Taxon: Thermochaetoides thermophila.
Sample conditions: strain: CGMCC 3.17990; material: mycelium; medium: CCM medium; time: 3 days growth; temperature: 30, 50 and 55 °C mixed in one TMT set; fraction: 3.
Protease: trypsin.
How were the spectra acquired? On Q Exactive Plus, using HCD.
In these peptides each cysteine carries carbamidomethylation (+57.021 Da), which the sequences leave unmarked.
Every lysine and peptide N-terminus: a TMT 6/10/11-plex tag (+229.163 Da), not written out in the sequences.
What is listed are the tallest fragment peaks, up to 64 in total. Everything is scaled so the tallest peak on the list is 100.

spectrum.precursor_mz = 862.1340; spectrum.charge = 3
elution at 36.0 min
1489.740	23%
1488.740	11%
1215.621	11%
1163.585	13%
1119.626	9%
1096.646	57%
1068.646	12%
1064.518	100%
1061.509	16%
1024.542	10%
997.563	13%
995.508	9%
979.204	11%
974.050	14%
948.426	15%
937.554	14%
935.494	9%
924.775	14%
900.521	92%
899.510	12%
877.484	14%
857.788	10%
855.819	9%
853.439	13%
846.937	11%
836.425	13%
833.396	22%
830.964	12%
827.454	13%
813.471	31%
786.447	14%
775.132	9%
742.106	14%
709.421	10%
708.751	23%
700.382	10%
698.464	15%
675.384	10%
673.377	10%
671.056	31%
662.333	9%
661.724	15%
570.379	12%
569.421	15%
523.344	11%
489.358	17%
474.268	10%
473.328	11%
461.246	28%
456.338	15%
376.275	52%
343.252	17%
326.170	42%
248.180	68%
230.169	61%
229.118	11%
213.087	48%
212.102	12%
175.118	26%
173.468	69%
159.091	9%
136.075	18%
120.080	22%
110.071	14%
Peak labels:
y1 +R 175.118
y4 +GTQ 461.246
y7 +FID 836.425
y9 +PM 1064.518
y10 +V 1163.585
y13 +PDI 1488.740
b1 +L 343.252
b2 +I 456.338
b3 +L 569.421
b4 +E 698.464
b6 +SD 900.521
b8 +PV 1096.646
a8 1068.646
internal-PDI 326.170
imm(F) 120.080
whole tag 230.169
Top hit: LILESDPVPDIVPMFIDGTQR 0.99
Chemical formula: C114[13C]4H191N26[15N]O35S
Calculated monoisotopic mass: 2583.3821 Da
Explained intensity: 39%
Backbone bonds with an ion: 11 of 20
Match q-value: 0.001
Taxon: Chaetomium thermophilum
Order not fixed by the main ion series: S5-D6, P7-V8, P9-I11, P13-M14, F15-D17, G18-Q20